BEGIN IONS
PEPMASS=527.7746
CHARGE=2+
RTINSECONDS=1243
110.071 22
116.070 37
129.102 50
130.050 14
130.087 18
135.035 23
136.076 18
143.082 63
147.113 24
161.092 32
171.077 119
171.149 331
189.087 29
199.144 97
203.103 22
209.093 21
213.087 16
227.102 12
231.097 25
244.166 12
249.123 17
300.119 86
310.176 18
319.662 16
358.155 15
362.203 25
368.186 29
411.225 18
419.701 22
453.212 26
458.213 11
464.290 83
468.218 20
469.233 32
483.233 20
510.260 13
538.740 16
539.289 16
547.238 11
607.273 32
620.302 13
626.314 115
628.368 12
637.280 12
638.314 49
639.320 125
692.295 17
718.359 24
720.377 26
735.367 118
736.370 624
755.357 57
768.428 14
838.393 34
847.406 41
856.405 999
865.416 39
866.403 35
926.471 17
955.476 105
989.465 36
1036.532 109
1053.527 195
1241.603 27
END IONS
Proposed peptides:
- VVTESQTYK, 0.99
PTMs: none
Theoretical neutral mass: 1053.5342 Da
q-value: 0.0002
Protein match: E3 ubiquitin-protein ligase HERC2 (HERC2, O95714)
Location: 2544-2552
Taxon: Homo sapiens
Neutral mass: 1053.535 Da
Fragment ions:
| m/z | ion |
|---|---|
| 147.113 | y1 |
| 310.176 | y2 |
| 411.225 | y3 |
| 626.314 | y5 |
| 755.357 | y6 |
| 856.405 | y7 |
| 955.476 | y8 |
| 199.144 | b2 |
| 129.102 | y1-H2O |
| 130.087 | y1-NH3 |
| 838.393 | y7-H2O |
| 419.701 | y7-H2O²⁺ |
| 469.233 | y8-H2O²⁺ |
| 171.149 | a2 |
| 203.103 | TE-CO internal |
| 213.087 | TE-H2O internal |
| 231.097 | TE internal |
| 136.076 | imm Y |

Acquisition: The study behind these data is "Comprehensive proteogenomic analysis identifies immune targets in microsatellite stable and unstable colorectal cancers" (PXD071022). The sample material stems from Homo sapiens. The sample: material: primary tumor tissue (colon); clinical group: colorectal adenocarcinoma; extract: HLA class I peptides (W6/32 immunoprecipitation). No protease digestion was performed before the peptides were measured. Spectra from Orbitrap Ascend.